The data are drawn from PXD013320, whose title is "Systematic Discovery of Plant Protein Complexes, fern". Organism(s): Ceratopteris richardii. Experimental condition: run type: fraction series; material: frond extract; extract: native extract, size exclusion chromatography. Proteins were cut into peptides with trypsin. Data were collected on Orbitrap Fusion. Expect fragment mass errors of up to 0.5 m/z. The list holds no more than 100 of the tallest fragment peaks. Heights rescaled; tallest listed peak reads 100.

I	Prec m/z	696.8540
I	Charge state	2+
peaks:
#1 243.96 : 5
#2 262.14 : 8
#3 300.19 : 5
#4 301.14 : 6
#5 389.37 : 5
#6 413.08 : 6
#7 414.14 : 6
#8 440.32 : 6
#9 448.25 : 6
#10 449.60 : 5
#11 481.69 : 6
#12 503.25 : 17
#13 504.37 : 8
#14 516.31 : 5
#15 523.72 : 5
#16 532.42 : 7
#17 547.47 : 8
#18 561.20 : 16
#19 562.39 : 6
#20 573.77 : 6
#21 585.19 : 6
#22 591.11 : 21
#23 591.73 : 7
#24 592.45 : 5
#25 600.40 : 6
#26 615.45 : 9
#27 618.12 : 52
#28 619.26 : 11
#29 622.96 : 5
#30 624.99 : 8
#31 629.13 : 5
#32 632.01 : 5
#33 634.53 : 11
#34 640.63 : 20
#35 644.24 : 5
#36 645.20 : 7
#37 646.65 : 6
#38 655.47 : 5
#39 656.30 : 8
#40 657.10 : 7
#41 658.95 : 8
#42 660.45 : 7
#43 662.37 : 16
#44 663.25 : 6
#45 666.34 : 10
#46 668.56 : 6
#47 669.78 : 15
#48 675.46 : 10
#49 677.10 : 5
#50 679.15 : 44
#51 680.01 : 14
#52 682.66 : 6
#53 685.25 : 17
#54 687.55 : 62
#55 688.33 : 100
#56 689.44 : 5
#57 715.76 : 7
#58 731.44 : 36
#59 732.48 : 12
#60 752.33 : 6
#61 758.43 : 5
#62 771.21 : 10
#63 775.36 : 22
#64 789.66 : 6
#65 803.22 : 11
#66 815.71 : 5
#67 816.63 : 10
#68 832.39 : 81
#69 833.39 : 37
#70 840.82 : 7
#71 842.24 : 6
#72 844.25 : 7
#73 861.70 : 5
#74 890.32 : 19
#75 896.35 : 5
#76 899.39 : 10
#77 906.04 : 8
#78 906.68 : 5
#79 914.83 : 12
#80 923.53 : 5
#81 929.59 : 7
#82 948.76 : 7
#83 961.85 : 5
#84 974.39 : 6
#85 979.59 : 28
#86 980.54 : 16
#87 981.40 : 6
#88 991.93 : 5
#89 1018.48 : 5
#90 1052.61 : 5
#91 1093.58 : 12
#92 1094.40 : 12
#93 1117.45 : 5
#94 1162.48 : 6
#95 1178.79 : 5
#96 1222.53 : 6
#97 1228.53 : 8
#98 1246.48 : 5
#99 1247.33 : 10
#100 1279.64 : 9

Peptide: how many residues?
A total of 12 residues.

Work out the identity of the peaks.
{"y7+": 832.39, "parent-H2O++": 687.55, "y5+": 618.12, "y7+ isotope": 833.39, "y6+": 731.44, "y8+": 979.59, "b7+": 775.36, "y11++": 640.63, "b8+": 890.32, "y4+": 503.25, "b6+": 662.37, "y8+ isotope": 980.54, "b5+": 561.20, "y9+": 1093.58, "y6+ isotope": 732.48, "y5+ isotope": 619.26, "y11+": 1279.64, "b11-H2O+": 1228.53, "b6-NH3+": 645.20, "b4+": 414.14, "b5+ isotope": 562.39, "y10+": 1222.53, "b6+ isotope": 663.25, "b11+": 1246.48, "b6-H2O+": 644.24, "y3+": 389.37, "b10+": 1117.45, "b3+": 300.19, "b7-NH3+": 758.43}

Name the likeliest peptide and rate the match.
IGENFTLDNLEK
Match confidence: 0.99

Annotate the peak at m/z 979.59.
m/z: 979.59 | Ion: y8+ | Description: the last 8 residues (FTLDNLEK), charge 1+

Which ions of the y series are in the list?
y3, y4, y5, y6, y7, y8, y9, y10 and y11.

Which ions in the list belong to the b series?
b3, b4, b5, b6, b7, b8, b10 and b11.

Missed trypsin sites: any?
Zero missed sites.